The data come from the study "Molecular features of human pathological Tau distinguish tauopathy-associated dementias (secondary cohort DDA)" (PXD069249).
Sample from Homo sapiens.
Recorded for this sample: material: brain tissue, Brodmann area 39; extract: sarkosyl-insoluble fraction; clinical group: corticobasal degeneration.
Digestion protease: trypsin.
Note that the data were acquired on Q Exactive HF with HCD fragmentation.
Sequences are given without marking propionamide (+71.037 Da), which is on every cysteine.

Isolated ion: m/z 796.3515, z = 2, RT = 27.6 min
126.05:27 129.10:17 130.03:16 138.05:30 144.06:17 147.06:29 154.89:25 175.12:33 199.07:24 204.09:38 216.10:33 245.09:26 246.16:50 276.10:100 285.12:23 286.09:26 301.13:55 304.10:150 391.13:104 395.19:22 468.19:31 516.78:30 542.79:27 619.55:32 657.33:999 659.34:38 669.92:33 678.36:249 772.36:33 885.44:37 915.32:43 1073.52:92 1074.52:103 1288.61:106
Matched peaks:
m/z 147.06: a1
m/z 175.12: y1
m/z 216.10: SQ internal
m/z 246.16: y2
m/z 276.10: a2
m/z 286.09: b2-H2O
m/z 304.10: b2
m/z 391.13: b3
m/z 657.33: y7
m/z 772.36: y8
m/z 885.44: y9
m/z 1073.52: y11
m/z 1074.52: y11+i
m/z 1288.61: y13
Candidate sequences:
1) CESQSTLDPGAGEAR: 99%
Mods: only the fixed ones
Chemical formula: C62H102N20O27S
Theoretical neutral mass: 1590.6944 Da
Error: -3.7 ppm
Bond coverage: 8 of 14
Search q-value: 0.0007
Taxon: Homo sapiens
Residues the ladder does not order: C1-E2, S5-T6, P9-E13